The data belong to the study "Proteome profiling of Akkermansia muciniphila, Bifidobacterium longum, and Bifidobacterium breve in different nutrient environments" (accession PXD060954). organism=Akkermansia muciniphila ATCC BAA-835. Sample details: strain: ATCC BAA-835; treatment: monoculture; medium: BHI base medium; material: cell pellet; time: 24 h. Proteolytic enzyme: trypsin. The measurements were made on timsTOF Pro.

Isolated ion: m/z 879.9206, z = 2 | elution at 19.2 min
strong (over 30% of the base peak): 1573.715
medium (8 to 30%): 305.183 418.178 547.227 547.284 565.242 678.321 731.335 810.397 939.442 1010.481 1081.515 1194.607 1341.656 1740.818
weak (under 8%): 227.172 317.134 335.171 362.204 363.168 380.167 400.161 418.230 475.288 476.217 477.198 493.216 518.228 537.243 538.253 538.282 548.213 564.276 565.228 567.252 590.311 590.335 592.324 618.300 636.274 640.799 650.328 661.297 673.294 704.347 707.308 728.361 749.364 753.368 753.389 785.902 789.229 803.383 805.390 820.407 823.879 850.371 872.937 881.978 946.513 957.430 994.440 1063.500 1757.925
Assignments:
ion	m/z
y3+ +ASK	305.183
y4+ +G	362.204
y5+ +L	475.288
y6+ +D	590.311
y7+ +Y	753.368
y8+ +G	810.397
y9+ +E	939.442
y10+ +A	1010.481
y11+ +A	1081.515
y12+ +L	1194.607
y13+ +F	1341.656
b4+	418.178
b5+ +F	565.242
b6+ +L	678.321
b7+ +A	749.364
b8+ +A	820.407
y11-H2O+	1063.500
y16-H2O++	805.390
b4-H2O+	400.161
b5-H2O+	547.227
b5-NH3+	548.213
b6-NH3+	661.297
b8-NH3+	803.383
int(NTF)	363.168
Hits:
* MANTFLAAEGYDLGASK: 99%
PTMs: none
Calculated mass: 1757.8294 Da
Matched intensity: 43%
Bond coverage: 11 of 16
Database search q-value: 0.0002
Precursor neutral mass: 1757.827 Da
Stretches of unproven order: M1-T4, A15-K17